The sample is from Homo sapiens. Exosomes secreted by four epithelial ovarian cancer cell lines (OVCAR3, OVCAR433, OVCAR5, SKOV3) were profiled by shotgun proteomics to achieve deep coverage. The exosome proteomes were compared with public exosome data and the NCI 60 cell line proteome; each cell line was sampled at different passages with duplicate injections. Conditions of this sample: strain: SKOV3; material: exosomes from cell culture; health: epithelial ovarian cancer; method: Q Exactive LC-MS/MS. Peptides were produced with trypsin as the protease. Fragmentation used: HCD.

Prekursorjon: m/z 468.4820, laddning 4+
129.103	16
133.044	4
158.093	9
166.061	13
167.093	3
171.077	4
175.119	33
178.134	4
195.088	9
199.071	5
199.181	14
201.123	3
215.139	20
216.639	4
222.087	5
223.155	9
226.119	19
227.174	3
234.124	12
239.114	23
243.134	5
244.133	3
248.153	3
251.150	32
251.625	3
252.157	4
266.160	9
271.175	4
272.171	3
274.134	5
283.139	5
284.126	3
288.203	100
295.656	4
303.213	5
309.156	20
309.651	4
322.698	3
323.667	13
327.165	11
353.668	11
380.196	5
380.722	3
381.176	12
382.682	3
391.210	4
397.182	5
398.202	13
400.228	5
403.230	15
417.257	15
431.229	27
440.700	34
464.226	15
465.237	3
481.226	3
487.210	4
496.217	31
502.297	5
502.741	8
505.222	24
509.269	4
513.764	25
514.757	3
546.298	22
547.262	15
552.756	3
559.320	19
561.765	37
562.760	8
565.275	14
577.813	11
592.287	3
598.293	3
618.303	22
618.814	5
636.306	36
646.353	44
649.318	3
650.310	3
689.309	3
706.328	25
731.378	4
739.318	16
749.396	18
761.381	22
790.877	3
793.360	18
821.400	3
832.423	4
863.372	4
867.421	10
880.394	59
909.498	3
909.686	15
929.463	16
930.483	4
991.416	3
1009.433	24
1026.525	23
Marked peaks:
- imm. C(cam), 133.044
- y(1)-NH3, 158.093
- y(1), 175.119
- internal LL-CO, 199.181
- internal LE-CO, 215.139
- internal PQ, 226.119
- internal LL, 227.174
- b(2), 239.114
- internal LE, 243.134
- b(5)-H2O 2+, 274.134
- b(5) 2+, 283.139
- y(2), 303.213
- internal PQT-H2O, 309.156
- b(6)-H2O 2+, 309.651
- internal PQT, 327.165
- y(5) 2+, 353.668
- y(6) 2+, 397.182
- internal PQTA, 398.202
- y(3)-NH3, 400.228
- y(3), 417.257
- y(7) 2+, 440.700
- b(4), 464.226
- y(8)-H2O 2+, 496.217
- y(8) 2+, 505.222
- y(4), 546.298
- b(5)-H2O, 547.262
- y(9)-H2O 2+, 552.756
- y(9) 2+, 561.765
- b(5), 565.275
- y(10) 2+, 618.303
- b(6), 636.306
- y(5)-NH3, 689.309
- y(5), 706.328
- b(7)-H2O, 731.378
- b(7), 749.396
- y(6), 793.360
- y(7)-NH3, 863.372
- y(7), 880.394
- y(8)-H2O, 991.416
- y(8), 1009.433
Candidates:
  THPQTALLESSC[Carbamidomethyl]ENKR (99%)
Modified residues: carbamidomethylation on C12; Monoisotopic mass: 1869.9003 Da; Precursor mass error: -0.8 ppm; Backbone bonds with an ion: 13 of 15; Protein match: Matrilin-2 (MATN2, O00339); Taxon: Homo sapiens; Order not shown by the fragments: T1-H2, P3-Q4